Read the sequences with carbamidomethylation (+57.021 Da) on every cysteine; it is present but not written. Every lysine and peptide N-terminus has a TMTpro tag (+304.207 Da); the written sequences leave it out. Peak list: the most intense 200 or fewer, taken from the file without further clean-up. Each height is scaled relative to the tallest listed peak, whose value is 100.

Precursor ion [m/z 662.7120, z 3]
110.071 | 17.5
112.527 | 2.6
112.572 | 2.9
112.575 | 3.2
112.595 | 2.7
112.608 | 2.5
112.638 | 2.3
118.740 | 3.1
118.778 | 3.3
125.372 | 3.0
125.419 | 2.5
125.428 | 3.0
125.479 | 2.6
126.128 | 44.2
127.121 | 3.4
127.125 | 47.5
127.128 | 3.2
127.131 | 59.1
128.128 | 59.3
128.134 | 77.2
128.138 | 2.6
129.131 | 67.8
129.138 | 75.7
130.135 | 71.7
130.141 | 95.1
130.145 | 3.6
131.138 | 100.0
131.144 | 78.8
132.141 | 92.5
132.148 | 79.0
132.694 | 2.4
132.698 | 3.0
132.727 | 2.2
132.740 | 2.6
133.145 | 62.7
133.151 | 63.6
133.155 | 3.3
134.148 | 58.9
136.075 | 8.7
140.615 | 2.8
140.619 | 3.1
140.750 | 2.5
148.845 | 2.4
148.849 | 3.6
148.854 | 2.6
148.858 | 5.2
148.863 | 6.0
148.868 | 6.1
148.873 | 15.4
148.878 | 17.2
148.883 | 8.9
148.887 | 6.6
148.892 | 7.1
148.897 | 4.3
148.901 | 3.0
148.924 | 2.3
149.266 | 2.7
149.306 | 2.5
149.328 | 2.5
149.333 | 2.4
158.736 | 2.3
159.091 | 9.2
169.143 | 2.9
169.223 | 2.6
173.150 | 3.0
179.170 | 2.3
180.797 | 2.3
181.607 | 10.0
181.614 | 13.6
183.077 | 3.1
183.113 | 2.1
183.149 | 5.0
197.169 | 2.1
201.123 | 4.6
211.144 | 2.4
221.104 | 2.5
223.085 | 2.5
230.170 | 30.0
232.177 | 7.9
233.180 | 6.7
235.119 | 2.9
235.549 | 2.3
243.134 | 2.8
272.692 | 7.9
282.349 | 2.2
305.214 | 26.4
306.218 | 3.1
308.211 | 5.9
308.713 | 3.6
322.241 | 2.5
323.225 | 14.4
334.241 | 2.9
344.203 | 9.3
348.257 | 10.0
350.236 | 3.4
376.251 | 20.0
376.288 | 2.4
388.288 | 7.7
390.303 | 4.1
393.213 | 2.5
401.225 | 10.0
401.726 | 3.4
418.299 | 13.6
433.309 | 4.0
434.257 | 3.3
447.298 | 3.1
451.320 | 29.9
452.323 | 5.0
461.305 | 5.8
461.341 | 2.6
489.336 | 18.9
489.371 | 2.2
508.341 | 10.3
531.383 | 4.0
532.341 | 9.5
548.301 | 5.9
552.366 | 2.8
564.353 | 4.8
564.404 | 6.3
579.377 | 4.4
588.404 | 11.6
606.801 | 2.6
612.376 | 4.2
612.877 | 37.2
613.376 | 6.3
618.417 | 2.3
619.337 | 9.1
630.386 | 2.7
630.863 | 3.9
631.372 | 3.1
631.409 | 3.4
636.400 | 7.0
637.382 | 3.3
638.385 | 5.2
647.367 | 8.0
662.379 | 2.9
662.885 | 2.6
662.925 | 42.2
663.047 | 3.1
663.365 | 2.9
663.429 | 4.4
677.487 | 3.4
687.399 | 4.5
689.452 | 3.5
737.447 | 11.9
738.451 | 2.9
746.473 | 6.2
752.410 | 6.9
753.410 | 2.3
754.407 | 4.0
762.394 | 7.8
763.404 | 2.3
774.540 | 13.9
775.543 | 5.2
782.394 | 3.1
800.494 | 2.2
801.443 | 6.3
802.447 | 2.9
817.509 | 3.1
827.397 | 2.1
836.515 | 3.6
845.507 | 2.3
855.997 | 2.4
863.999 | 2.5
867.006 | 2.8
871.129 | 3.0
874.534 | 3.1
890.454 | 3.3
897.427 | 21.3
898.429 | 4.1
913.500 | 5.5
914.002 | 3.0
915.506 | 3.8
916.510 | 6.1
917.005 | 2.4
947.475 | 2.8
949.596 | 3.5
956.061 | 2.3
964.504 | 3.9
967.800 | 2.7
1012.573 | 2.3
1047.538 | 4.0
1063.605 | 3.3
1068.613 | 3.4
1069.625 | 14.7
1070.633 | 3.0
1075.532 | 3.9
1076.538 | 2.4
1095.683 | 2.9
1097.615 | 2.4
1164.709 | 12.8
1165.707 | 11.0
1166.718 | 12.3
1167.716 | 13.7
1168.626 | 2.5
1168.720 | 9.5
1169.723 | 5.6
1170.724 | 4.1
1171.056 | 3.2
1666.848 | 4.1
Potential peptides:
1. GVADDQGQHPLLK - almost certain, 99%
Calculated monoisotopic mass: 1985.1191 Da
Explained intensity: 62%
Bonds covered: 11 of 12
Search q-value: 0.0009
Identified fragments: reporter 131.14 | reporter 130.14 | reporter 132.14 | reporter 132.15 | reporter 131.14 | reporter 128.13 | reporter 129.14 | reporter 130.14 | reporter 129.13 | reporter 133.15 | reporter 133.15 | reporter 128.13 | reporter 127.13 | reporter 134.15 | reporter 127.13 | reporter 126.13 | y8^2 612.88 | y1 451.32 | intact tag 305.21 | Imm-H 110.07 | y4 774.54 | b3 532.34 | b4 647.37 | b5 762.39 | y2 564.40 | y8^2 13C 613.38 | b2 461.31 | y4 13C 775.54 | y1 13C 452.32 | a2 433.31 | a8 1047.54 | y11-H2O^2 754.41 | b8 1075.53 | reporter 130.15 | y3 677.49 | reporter 127.12 | reporter 133.16 | b6 890.45 | reporter 127.13 | intact tag 13C 306.22 | a1 334.24 | b7 947.48 | reporter 128.14 | b9^2 606.80 | b8 13C 1076.54 | b5 13C 763.40

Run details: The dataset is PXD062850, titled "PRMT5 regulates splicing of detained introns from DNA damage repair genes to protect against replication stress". Biological source: Homo sapiens. Experimental condition: material: Merkel cell carcinoma cells. Digestion of the proteins employed trypsin. Peptides were fragmented with HCD and the spectra were recorded on Orbitrap Eclipse.